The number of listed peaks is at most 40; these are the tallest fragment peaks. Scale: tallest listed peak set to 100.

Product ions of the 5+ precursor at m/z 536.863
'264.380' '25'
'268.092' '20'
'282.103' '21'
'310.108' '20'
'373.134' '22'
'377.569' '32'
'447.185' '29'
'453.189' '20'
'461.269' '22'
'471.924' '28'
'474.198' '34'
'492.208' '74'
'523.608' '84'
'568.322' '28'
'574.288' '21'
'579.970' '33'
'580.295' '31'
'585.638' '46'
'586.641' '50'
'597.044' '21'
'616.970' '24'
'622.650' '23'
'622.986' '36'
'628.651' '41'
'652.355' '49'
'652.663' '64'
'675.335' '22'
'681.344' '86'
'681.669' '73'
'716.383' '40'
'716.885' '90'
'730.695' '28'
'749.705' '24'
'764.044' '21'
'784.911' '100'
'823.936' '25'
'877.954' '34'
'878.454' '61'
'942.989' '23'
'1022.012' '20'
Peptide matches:
1. FDQTFSAEWHQWKSTHRRLYG: fairly confident
Chemical formula: C123H170N36O33 | Monoisotopic mass: 2679.2731 Da | Share of listed intensity explained: 47% | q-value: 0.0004 | Protein: Procathepsin L (Ctsl, P06797) | Order not fixed by the main ion series: F1-Q3, S6-A7, W12-G21
Identified fragments: 652.355 [y10++]; 716.383 [y11++ +Q]; 784.911 [y12++ +H]; 523.608 [y12+++]; 877.954 [y13++ +W]; 585.638 [y13+++]; 628.651 [y14+++ +E]; 681.344 [y16+++ +SA]; 764.044 [y18+++ +TF]; 492.208 [b4+]; 474.198 [b4-H2O+]; 453.189 [internal EWH]; 580.295 [internal HQWK]; 878.454 [y13++ iso1]

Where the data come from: The sample derives from Mus musculus. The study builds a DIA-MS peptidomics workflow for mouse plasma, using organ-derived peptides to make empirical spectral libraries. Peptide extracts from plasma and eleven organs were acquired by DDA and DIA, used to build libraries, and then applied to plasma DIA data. Experimental condition: material: kidney; extract: endogenous peptide extract. Take into account that no protease digestion was applied to these peptides. Instrument of acquisition: timsTOF HT.